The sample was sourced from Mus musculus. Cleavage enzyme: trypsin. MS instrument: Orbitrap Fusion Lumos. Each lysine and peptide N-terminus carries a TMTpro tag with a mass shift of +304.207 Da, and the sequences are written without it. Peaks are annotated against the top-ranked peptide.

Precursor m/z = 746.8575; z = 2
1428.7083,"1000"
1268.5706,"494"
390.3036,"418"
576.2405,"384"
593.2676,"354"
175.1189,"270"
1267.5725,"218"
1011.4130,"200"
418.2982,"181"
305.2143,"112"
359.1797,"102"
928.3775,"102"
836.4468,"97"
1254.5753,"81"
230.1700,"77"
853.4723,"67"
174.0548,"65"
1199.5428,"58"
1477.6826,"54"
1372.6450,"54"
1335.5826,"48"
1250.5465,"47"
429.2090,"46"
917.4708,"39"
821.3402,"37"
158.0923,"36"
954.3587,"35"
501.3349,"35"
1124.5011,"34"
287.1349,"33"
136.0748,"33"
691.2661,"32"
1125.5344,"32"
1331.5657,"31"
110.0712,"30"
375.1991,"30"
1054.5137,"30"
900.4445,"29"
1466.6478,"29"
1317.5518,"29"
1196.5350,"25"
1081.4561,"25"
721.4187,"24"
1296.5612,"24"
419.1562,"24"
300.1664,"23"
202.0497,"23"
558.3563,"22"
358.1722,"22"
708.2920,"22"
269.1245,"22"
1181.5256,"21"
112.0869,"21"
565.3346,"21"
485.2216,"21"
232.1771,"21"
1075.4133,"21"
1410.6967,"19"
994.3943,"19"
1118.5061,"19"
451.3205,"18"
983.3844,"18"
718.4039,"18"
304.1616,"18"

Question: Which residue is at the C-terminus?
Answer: Arginine (R)

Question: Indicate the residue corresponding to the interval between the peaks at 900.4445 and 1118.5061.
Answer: The peaks are 218.0616 apart, matching tryptophan (W) with dioxidation with residue mass 218.0691.

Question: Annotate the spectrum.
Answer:
112.0869,Imm-R-NH3
136.0748,Imm-Y
158.0923,y1-NH3
175.1189,y1
287.1349,y2-NH3
304.1616,y2
305.2143,intact tag
358.1722,y3-NH3
375.1991,y3
390.3036,a1
418.2982,b1
419.1562,internal-W[+31.9898]AE
501.3349,b2-CH4SO
558.3563,b3-CH4SO
565.3346,b2
576.2405,y4-NH3
593.2676,y4
691.2661,y5-NH3
708.2920,y5
721.4187,b4-CH4SO
836.4468,b5-CH4SO
900.4445,b5
928.3775,y7
1011.4130,y8-CH4SO
1054.5137,b6-CH4SO
1075.4133,y8
1118.5061,b6

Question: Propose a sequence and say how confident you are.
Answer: IM[+15.9949]GYDW[+31.9898]AER, probability 0.90

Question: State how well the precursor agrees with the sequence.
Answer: The calculated m/z comes out at 746.8567, for an error of +1.1 ppm.